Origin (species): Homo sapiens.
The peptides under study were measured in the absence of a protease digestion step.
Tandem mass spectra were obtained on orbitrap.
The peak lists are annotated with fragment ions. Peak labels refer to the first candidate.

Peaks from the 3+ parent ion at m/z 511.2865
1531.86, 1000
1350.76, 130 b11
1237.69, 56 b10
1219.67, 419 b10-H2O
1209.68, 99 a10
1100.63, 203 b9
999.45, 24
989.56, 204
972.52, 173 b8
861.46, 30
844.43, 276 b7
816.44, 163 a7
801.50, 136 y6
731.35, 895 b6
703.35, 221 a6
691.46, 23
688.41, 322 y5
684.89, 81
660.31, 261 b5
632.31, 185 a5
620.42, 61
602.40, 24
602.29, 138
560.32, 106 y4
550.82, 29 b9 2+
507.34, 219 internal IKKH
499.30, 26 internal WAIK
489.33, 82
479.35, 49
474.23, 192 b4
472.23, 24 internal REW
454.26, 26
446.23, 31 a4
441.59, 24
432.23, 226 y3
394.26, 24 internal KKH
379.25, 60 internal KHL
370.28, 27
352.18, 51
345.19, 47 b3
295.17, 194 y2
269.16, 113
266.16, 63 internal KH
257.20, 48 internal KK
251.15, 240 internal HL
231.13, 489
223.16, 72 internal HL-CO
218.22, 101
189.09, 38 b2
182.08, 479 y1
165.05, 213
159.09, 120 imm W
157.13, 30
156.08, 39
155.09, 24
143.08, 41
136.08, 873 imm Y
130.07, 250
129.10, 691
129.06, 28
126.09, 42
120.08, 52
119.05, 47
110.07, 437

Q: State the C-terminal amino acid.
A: The residue is tyrosine (Y).

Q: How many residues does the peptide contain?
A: Residues: 12.

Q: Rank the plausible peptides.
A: STREWAIKKHLY 99%

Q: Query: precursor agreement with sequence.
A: Calculated m/z: 511.2842; error: +4.5 ppm.

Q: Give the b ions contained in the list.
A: b2, b3, b4, b5, b6, b7, b8, b9, b10 and b11.

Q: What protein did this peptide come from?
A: Large ribosomal subunit protein uL18m (MRPL18, Q9H0U6), residues 106 to 117.